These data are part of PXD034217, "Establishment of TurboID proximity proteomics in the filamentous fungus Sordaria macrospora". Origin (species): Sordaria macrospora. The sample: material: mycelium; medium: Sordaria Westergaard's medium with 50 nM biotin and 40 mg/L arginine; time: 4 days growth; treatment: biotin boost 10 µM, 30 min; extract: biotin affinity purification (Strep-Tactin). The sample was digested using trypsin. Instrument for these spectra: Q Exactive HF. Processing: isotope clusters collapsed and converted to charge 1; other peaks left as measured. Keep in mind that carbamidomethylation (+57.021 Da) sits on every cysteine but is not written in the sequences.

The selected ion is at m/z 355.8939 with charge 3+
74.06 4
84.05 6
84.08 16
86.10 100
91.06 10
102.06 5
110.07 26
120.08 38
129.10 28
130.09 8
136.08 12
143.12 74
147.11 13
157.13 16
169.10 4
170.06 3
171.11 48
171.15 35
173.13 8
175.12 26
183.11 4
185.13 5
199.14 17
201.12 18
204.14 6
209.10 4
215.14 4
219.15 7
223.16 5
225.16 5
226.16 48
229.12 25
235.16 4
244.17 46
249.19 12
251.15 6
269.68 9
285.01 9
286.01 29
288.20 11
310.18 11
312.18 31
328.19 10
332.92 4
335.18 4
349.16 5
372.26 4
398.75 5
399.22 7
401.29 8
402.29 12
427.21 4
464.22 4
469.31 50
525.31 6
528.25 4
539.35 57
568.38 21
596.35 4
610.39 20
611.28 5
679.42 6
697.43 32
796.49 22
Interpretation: VAVVEVPKPK (99%)
Chemical formula: C50H88N12O13 | Share of listed intensity explained: 42% | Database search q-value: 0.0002 | Protein: Alcohol dehydrogenase-like N-terminal domain-containing protein (SMACR_05859, A0A8S8ZFX1) | Protein positions: 51-60 | Taxon: Sordaria macrospora | Observed mass: 1064.660 Da
Annotation: 147.11 = y1, 74.06 = y1²⁺, 244.17 = y2, 372.26 = y3, 469.31 = y4, 235.16 = y4²⁺, 568.38 = y5, 697.43 = y6, 796.49 = y7, 398.75 = y7²⁺, 171.11 = b2, 129.10 = y1-H2O, 130.09 = y1-NH3, 226.16 = y2-H2O, 679.42 = y6-H2O, 143.12 = a2, 310.18 = internal VVE-H2O, 328.19 = internal VVE, 84.05 = immonium E-H2O, 84.08 = immonium K-NH3, 102.06 = immonium E